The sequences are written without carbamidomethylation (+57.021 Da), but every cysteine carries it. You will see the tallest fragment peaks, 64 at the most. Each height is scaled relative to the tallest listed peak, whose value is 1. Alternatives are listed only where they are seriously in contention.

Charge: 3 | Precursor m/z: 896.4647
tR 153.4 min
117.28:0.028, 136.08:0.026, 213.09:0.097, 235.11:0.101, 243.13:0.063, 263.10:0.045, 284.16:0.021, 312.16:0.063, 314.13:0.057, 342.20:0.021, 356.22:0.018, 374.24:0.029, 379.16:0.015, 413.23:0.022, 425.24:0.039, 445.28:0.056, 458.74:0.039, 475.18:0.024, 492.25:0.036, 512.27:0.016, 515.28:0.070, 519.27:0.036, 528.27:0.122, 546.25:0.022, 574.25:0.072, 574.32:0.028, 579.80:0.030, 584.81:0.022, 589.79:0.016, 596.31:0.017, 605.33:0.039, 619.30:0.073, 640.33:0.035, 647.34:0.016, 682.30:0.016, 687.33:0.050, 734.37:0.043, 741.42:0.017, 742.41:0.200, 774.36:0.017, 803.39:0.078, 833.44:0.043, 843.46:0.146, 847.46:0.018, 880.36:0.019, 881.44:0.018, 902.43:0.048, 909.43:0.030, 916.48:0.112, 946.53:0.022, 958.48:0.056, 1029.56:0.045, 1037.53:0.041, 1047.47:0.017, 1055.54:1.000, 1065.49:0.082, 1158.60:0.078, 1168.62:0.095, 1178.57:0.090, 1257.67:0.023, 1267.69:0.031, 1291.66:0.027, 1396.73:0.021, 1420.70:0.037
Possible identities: {"DFPDVISGAYIIEVIPDTPAEAGGLK": 0.99}
Modified residues: none
Share of listed intensity explained: 75%
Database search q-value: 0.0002
From protein: Serine protease HTRA1 (HTRA1, Q92743)
Residues: 404-429
Stretches of unproven order: D1-F2, P3-D4, G8-A9, P19-A20, G23-K26
Interpreted peaks: 1055.54: y11, 742.41: y8, 843.46: y9, 528.27: y11(2+), 235.11: a2, 213.09: internal PD, 1168.62: y12, 1178.57: b11, 1065.49: b10, 574.25: b5, 312.16: internal PDV, 243.13: internal IE, 314.13: internal PDT, 958.48: y10, 445.28: y5, 687.33: b6, 902.43: b9, 263.10: b2, 1037.53: y11-H2O, 425.24: internal PDVI, 1420.70: b13, 519.27: y11-H2O(2+), 1267.69: y13, 374.24: y4, 574.32: y6, 1291.66: b12, 136.08: Imm-Y, 475.18: b4, 413.23: y9-H2O(2+), 546.25: a5, 584.81: y12(2+), 342.20: internal IEV, 1396.73: y14, 356.22: internal IIE, 1047.47: b10-H2O, 774.36: b7, 512.27: internal PDVIS, 379.16: internal SGAY

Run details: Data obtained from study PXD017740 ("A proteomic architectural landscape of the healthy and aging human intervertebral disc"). The sample analysed here came from Homo sapiens. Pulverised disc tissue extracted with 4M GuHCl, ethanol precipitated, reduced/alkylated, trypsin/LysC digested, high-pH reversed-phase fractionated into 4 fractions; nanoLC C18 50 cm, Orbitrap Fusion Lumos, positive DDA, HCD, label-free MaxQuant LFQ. Experimental condition: material: intervertebral disc; extract: 4M guanidine hydrochloride extract, tryptic peptides; fraction: high pH reversed-phase fraction 2. Digestion protease: trypsin. Recorded with HCD fragmentation (instrument: Orbitrap Fusion Lumos).